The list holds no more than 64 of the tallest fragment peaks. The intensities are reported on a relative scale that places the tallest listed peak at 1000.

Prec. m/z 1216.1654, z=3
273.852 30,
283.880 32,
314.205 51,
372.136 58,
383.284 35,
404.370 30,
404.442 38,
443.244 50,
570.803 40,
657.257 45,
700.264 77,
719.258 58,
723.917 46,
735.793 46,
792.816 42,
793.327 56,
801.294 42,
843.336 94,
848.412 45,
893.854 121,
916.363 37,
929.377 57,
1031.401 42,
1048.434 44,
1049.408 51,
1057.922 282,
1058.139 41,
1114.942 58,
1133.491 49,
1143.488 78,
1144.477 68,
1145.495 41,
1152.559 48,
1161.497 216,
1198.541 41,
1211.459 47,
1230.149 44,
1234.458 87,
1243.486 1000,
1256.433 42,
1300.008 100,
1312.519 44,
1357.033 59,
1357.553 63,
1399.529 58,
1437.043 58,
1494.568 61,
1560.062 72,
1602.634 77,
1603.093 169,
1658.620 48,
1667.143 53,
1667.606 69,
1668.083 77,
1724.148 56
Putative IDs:
  SLLESEDC(cam)NLPC(cam)NPC(cam)ATTNASGSC(cam)C(cam)GPC(cam)GSSKR (99%)
Monoisotopic mass: 3645.4681 Da
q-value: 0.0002
Peak identities: {"848.412": "y8", "1312.519": "y12", "1399.529": "y13", "700.264": "y13++", "735.793": "y14++", "792.816": "y15++", "843.336": "y16++", "893.854": "y17++", "929.377": "y18++", "1057.922": "y20++", "1114.942": "y21++", "1243.486": "y23++", "1300.008": "y24++", "1357.033": "y25++", "1437.043": "y26++", "1494.568": "y27++", "1602.634": "y29++", "1667.143": "y30++", "314.205": "b3", "443.244": "b4", "1048.434": "b9", "1161.497": "b10", "1049.408": "y20-NH3++", "1234.458": "y23-H2O++", "1658.620": "y30-NH3++", "916.363": "b8-H2O", "1031.401": "b9-NH3", "1143.488": "b10-H2O", "1144.477": "b10-NH3"}

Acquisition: Sample details: strain: C57BL/6J; material: feces; treatment: 20% casein protein diet. The peptides come from proteins digested with trypsin. Note that the data were acquired on Q Exactive HF with HCD fragmentation.